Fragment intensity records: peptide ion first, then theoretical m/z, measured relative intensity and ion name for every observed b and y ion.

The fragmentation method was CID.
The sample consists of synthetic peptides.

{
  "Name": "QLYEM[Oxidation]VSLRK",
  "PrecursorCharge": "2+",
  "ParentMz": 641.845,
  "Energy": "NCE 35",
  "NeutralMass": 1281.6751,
  "peak_list": [[242.150, 15, "b2"], [301.703, 4, "y5 2+"], [303.214, 14, "y2"], [375.221, 19, "y6 2+"], [405.213, 19, "b3"], [416.298, 15, "y3"], [439.742, 31, "y7 2+"], [503.330, 70, "y4"], [521.273, 43, "y8 2+"], [534.256, 14, "b4"], [568.792, 100, "b9 2+"], [577.816, 28, "y9 2+"], [681.291, 4, "b5"], [749.434, 48, "y6"], [780.360, 9, "b6"], [867.392, 4, "b7"], [878.476, 40, "y7"], [980.476, 3, "b8"], [1041.540, 85, "y8"], [1136.577, 18, "b9"], [1154.624, 14, "y9"]]
}

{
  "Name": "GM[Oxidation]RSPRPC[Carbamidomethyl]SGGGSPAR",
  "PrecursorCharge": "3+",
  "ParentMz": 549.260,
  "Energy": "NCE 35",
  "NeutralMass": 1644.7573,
  "peak_list": [[172.108, 1, "y3 2+"], [175.119, 14, "y1"], [205.064, 2, "b2"], [244.135, 1, "y5 2+"], [246.156, 1, "y2"], [273.129, 1, "b5 2+"], [343.209, 6, "y3"], [351.179, 16, "b6 2+"], [361.165, 6, "b3"], [399.706, 1, "b7 2+"], [424.688, 1, "y9 2+"], [430.241, 3, "y4"], [448.197, 9, "b4"], [473.214, 36, "y10 2+"], [479.721, 3, "b8 2+"], [487.262, 6, "y5"], [523.237, 11, "b9 2+"], [544.284, 12, "y6"], [580.258, 6, "b11 2+"], [599.791, 73, "y12 2+"], [601.305, 23, "y7"], [608.769, 5, "b12 2+"], [643.307, 100, "y13 2+"], [652.285, 46, "b13 2+"], [688.337, 17, "y8"], [700.812, 1, "b14 2+"], [701.351, 7, "b6"], [721.357, 1, "y14 2+"], [736.330, 100, "b15 2+"], [798.404, 1, "b7"], [848.368, 3, "y9"], [945.421, 24, "y10"]]
}

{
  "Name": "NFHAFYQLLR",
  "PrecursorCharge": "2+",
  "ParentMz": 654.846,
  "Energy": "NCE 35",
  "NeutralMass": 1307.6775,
  "peak_list": [[309.145, 1, "b5 2+"], [346.708, 1, "y5 2+"], [390.677, 1, "b6 2+"], [399.178, 22, "b3"], [401.287, 6, "y3"], [420.242, 1, "y6 2+"], [454.706, 1, "b7 2+"], [529.346, 14, "y4"], [567.790, 1, "b9 2+"], [597.825, 9, "y9 2+"], [617.283, 12, "b5"], [692.409, 35, "y5"], [780.346, 6, "b6"], [839.477, 85, "y6"], [908.405, 4, "b7"], [910.515, 100, "y7"], [1021.489, 5, "b8"], [1047.573, 26, "y8"], [1134.573, 7, "b9"], [1194.642, 1, "y9"]]
}

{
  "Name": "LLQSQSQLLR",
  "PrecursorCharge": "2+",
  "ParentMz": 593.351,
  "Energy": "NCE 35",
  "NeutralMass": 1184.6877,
  "peak_list": [[175.119, 12, "y1"], [227.175, 14, "b2"], [288.203, 26, "y2"], [355.234, 24, "b3"], [372.722, 4, "y6 2+"], [401.287, 27, "y3"], [442.266, 9, "b4"], [480.267, 100, "y8 2+"], [529.346, 20, "y4"], [536.809, 12, "y9 2+"], [570.325, 30, "b5"], [616.378, 68, "y5"], [657.357, 10, "b6"], [744.436, 24, "y6"], [785.415, 10, "b7"], [831.468, 99, "y7"], [898.499, 15, "b8"], [959.527, 50, "y8"], [1011.583, 26, "b9"], [1072.611, 1, "y9"]]
}

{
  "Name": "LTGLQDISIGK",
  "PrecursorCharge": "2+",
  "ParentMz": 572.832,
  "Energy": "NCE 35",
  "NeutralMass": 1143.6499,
  "peak_list": [[204.134, 11, "y2"], [215.139, 15, "b2"], [272.160, 7, "b3"], [317.218, 8, "y3"], [380.714, 3, "y7 2+"], [385.245, 11, "b4"], [404.250, 27, "y4"], [437.256, 1, "y8 2+"], [465.766, 5, "y9 2+"], [513.303, 10, "b5"], [516.290, 29, "y10 2+"], [517.334, 15, "y5"], [628.330, 8, "b6"], [632.361, 33, "y6"], [741.414, 10, "b7"], [760.420, 55, "y7"], [828.446, 4, "b8"], [873.504, 6, "y8"], [930.525, 100, "y9"], [941.530, 7, "b9"], [998.552, 2, "b10"], [1031.573, 7, "y10"]]
}

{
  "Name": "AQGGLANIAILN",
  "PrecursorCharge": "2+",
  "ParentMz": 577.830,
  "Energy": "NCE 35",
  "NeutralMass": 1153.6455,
  "peak_list": [[200.103, 2, "b2"], [246.145, 23, "y2"], [257.124, 1, "b3"], [359.229, 16, "y3"], [427.230, 21, "b5"], [430.266, 26, "y4"], [498.267, 43, "b6"], [543.350, 18, "y5"], [612.310, 11, "b7"], [657.393, 14, "y6"], [725.394, 36, "b8"], [728.430, 12, "y7"], [796.431, 33, "b9"], [841.514, 2, "y8"], [898.536, 2, "y9"], [909.515, 100, "b10"], [1022.599, 26, "b11"]]
}

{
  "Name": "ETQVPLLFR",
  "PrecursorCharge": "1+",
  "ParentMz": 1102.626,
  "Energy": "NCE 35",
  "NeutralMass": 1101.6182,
  "peak_list": [[359.156, 1, "b3"], [435.271, 2, "y3"], [458.225, 1, "b4"], [548.355, 2, "y4"], [555.277, 1, "b5"], [645.408, 23, "y5"], [668.361, 2, "b6"], [744.477, 8, "y6"], [781.445, 6, "b7"], [872.535, 5, "y7"], [928.514, 3, "b8"], [973.583, 100, "y8"]]
}

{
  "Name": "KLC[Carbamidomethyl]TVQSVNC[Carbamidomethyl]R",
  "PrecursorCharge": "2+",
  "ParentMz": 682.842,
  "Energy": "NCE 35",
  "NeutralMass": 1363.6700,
  "peak_list": [[242.186, 7, "b2"], [318.150, 3, "y5 2+"], [335.150, 9, "y2"], [382.179, 1, "y6 2+"], [402.217, 8, "b3"], [449.193, 34, "y3"], [482.237, 1, "y8 2+"], [503.265, 6, "b4"], [548.261, 17, "y4"], [562.253, 7, "y9 2+"], [595.786, 3, "b10 2+"], [602.333, 28, "b5"], [618.795, 11, "y10 2+"], [635.293, 70, "y5"], [730.392, 14, "b6"], [763.352, 100, "y6"], [817.424, 5, "b7"], [862.420, 48, "y7"], [916.492, 15, "b8"], [963.468, 60, "y8"], [1030.535, 5, "b9"], [1123.498, 76, "y9"], [1190.566, 4, "b10"], [1236.582, 36, "y10"]]
}

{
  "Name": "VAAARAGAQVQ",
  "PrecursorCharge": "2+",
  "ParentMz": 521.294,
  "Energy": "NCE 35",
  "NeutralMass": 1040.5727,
  "peak_list": [[147.076, 2, "y1"], [171.113, 4, "b2"], [242.150, 4, "b3"], [246.145, 25, "y2"], [299.177, 1, "b7 2+"], [313.187, 2, "b4"], [365.204, 1, "y7 2+"], [374.203, 11, "y3"], [398.725, 24, "b9 2+"], [400.722, 1, "y8 2+"], [436.241, 20, "y9 2+"], [445.241, 10, "y4"], [448.259, 35, "b10 2+"], [469.288, 18, "b5"], [471.759, 5, "y10 2+"], [502.262, 7, "y5"], [540.325, 10, "b6"], [573.299, 15, "y6"], [597.347, 15, "b7"], [668.384, 26, "b8"], [729.400, 10, "y7"], [796.442, 59, "b9"], [800.437, 9, "y8"], [871.474, 19, "y9"], [895.511, 100, "b10"], [942.512, 1, "y10"]]
}

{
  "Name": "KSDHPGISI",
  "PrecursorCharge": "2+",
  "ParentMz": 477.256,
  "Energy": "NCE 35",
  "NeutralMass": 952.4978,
  "peak_list": [[216.134, 1, "b2"], [219.134, 38, "y2"], [234.614, 1, "b4 2+"], [283.140, 1, "b5 2+"], [311.651, 7, "b6 2+"], [312.179, 7, "y6 2+"], [331.161, 7, "b3"], [332.218, 4, "y3"], [368.193, 34, "b7 2+"], [389.239, 4, "y4"], [411.709, 72, "b8 2+"], [486.292, 100, "y5"], [565.273, 3, "b5"], [622.294, 9, "b6"], [623.351, 10, "y6"], [735.378, 55, "b7"], [738.378, 5, "y7"], [822.410, 6, "b8"], [825.410, 35, "y8"]]
}

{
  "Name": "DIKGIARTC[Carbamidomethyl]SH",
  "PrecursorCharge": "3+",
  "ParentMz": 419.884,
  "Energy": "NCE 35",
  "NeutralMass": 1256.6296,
  "peak_list": [[156.077, 16, "y1"], [179.110, 1, "b3 2+"], [202.073, 4, "y3 2+"], [207.621, 1, "b4 2+"], [229.118, 6, "b2"], [243.109, 3, "y2"], [252.597, 1, "y4 2+"], [264.163, 1, "b5 2+"], [330.648, 1, "y5 2+"], [357.213, 2, "b3"], [366.166, 10, "y6 2+"], [377.732, 3, "b7 2+"], [403.139, 1, "y3"], [414.235, 31, "b4"], [422.708, 1, "y7 2+"], [428.256, 4, "b8 2+"], [451.219, 98, "y8 2+"], [504.187, 4, "y4"], [508.271, 3, "b9 2+"], [515.267, 100, "y9 2+"], [527.319, 3, "b5"], [551.787, 9, "b10 2+"], [571.809, 3, "y10 2+"], [598.356, 1, "b6"], [660.288, 1, "y5"], [731.325, 1, "y6"], [754.457, 1, "b7"], [844.409, 1, "y7"], [855.505, 1, "b8"], [901.431, 2, "y8"], [1015.535, 1, "b9"], [1029.526, 1, "y9"]]
}

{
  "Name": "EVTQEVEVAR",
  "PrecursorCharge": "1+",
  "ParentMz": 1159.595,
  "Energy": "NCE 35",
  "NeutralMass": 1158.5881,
  "peak_list": [[345.224, 21, "y3"], [458.225, 12, "b4"], [474.267, 12, "y4"], [573.336, 77, "y5"], [587.267, 23, "b5"], [686.336, 12, "b6"], [702.378, 9, "y6"], [815.378, 21, "b7"], [830.437, 16, "y7"], [914.447, 14, "b8"], [931.484, 17, "y8"], [985.484, 4, "b9"], [1030.553, 100, "y9"]]
}